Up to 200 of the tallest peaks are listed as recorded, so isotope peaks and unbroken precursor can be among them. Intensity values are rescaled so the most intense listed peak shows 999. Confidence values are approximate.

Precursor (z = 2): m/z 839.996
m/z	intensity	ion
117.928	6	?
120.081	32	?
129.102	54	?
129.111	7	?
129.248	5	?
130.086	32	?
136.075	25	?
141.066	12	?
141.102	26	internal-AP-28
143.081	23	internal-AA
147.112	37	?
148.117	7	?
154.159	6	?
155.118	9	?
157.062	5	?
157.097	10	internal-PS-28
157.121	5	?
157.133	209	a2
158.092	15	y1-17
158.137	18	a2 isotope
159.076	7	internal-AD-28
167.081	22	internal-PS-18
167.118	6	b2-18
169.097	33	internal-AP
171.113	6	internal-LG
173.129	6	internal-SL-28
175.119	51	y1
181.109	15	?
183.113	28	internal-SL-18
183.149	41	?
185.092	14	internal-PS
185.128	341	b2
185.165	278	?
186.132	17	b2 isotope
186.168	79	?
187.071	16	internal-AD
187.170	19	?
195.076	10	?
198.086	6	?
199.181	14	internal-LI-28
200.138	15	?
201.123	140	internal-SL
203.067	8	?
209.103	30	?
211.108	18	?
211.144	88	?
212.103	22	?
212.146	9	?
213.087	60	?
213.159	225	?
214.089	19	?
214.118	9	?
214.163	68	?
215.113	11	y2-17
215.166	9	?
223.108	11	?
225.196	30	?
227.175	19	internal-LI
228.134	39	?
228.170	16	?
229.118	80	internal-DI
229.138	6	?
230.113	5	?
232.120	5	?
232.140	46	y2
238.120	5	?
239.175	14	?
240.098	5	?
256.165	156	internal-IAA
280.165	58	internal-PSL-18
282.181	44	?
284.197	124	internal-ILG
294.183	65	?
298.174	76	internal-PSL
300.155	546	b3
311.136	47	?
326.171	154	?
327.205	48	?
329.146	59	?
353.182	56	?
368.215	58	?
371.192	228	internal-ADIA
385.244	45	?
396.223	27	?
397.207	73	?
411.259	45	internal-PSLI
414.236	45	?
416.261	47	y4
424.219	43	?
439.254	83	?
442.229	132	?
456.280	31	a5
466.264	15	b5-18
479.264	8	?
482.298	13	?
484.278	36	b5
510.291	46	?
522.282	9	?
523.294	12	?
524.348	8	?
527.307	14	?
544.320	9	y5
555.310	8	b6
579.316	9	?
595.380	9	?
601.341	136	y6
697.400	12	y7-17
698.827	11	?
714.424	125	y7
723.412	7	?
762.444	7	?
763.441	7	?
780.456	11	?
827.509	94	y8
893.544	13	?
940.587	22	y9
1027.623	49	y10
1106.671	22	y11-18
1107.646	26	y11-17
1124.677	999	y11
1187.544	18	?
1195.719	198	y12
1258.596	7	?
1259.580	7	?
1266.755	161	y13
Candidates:
1. LADIAAPSLILGQAIGR (95%)
Modified residues: none
Calculated monoisotopic mass: 1677.9778 Da
Share of listed intensity explained: 63%
Bonds covered: 14 of 16
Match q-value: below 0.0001
Source protein: Phosphatidylglycerol--prolipoprotein diacylglyceryl transferase (lgt, A0A0B6AL67)
Protein positions: 121-137
Taxon: Priestia megaterium
Residues whose order the peaks leave open: L1-A2, A14-I15

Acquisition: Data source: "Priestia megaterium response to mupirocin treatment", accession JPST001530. The analysed material came from Priestia megaterium NBRC 15308 = ATCC 14581. Conditions of this sample: strain: NBRC 15308 (ATCC 14581). Proteolysis was carried out with trypsin. Spectrometer: Q Exactive.